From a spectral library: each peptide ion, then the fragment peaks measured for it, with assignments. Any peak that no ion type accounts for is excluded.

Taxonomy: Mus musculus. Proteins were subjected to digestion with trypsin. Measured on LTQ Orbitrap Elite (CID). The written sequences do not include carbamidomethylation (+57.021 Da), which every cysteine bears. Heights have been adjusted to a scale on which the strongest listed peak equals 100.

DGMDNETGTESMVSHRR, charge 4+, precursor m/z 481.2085
286.085/11 [b3-H2O]|304.096/23 [b3]|387.193/13 [y10 3+]|419.122/11 [b4]|
420.875/24 [y11 3+]|436.728/22 [y7 2+]|501.250/26 [y8 2+]|501.902/16 [y13 3+]|
502.239/16 [y13 3+ 13C]|533.166/10 [b5]|540.245/82 [y14 3+]|551.774/19 [y9 2+]|
571.281/26 [y10-H2O 2+]|580.285/100 [y10 2+]|583.925/31 [y15 3+]|621.803/36 [y11-H2O 2+]|
630.809/46 [y11 2+]|662.209/20 [b6]
Estimated confidence: 99%

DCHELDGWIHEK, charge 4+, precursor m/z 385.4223
295.481/6 [y7 3+]|328.128/10 [b5 2+]|413.213/19 [y3]|421.876/19 [y10 3+]|
433.710/13 [y7-H2O 2+]|442.716/100 [y7 2+]|464.859/5 [b11 3+]|475.220/13 [y11 3+]|
499.262/5 [y8 2+]|524.156/5 [b4-H2O]|526.297/20 [y4]|542.169/7 [b4]
Estimated confidence: 99%

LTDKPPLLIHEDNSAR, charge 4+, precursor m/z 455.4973
187.144/8 [a2]|215.139/12 [b2]|326.687/6 [b6 2+]|383.229/6 [b7 2+]|
414.683/3 [y7 2+]|439.771/2 [b8 2+]|447.234/4 [y4]|471.225/9 [y8 2+]|
497.275/5 [y13 3+]|527.767/23 [y9 2+]|535.618/100 [y14 3+]|562.252/2 [y5]|
569.300/84 [y15 3+]|584.310/4 [y10 2+]|632.837/5 [y11 2+]|681.362/19 [y12 2+]|
691.295/2 [y6]
Estimated confidence: 99%